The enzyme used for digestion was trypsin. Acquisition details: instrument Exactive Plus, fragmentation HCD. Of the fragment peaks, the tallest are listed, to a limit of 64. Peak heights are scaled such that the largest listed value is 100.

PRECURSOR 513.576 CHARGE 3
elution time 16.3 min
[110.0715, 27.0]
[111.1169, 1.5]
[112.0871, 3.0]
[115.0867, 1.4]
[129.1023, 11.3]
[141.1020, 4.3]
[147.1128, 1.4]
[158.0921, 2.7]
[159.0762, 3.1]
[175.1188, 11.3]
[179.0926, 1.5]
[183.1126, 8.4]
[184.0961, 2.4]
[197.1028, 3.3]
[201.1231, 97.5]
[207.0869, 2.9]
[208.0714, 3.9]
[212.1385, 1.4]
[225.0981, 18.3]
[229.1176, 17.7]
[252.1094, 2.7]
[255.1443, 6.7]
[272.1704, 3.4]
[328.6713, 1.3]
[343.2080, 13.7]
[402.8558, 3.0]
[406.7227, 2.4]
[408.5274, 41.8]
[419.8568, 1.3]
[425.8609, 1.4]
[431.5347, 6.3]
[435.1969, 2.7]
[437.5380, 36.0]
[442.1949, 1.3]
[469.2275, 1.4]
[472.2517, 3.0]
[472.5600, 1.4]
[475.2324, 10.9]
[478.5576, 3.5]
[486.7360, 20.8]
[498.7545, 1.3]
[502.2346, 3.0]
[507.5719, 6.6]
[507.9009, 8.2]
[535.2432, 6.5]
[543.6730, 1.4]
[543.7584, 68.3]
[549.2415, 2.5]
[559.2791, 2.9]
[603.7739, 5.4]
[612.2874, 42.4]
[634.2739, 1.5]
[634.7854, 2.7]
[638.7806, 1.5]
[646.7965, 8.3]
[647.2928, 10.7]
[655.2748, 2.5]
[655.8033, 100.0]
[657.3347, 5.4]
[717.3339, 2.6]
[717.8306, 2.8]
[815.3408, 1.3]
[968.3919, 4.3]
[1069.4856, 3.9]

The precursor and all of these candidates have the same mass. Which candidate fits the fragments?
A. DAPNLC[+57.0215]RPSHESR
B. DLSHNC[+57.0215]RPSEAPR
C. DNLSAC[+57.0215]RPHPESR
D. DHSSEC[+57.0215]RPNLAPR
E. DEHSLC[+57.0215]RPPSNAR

Answer: B
Matches (b and y ions) = 1 for A, 14 for B, 1 for C, 4 for D and 2 for E.

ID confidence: 99%
Labelled peaks:
H immonium	110.0715
R-NH3 immonium	112.0871
y1-NH3+	158.0921
y1+	175.1188
internal SH-CO	197.1028
a2+	201.1231
internal SH-H2O	207.0869
internal SH	225.0981
b2+	229.1176
internal HN	252.1094
y2-NH3+	255.1443
y2+	272.1704
y6++	328.6713
y3+	343.2080
y7++	406.7227
y10+++	408.5274
b4-H2O+	435.1969
y11+++	437.5380
b7++	442.1949
y4+	472.2517
y12+++	475.2324
y8++	486.7360
precursor-H2O+++	507.5719
precursor-NH3+++	507.9009
y9-NH3++	535.2432
y9++	543.7584
b5-H2O+	549.2415
y5+	559.2791
y10-NH3++	603.7739
y10++	612.2874
b11++	634.2739
y11-H2O++	646.7965
y11-NH3++	647.2928
y11++	655.8033
y9-NH3+	1069.4856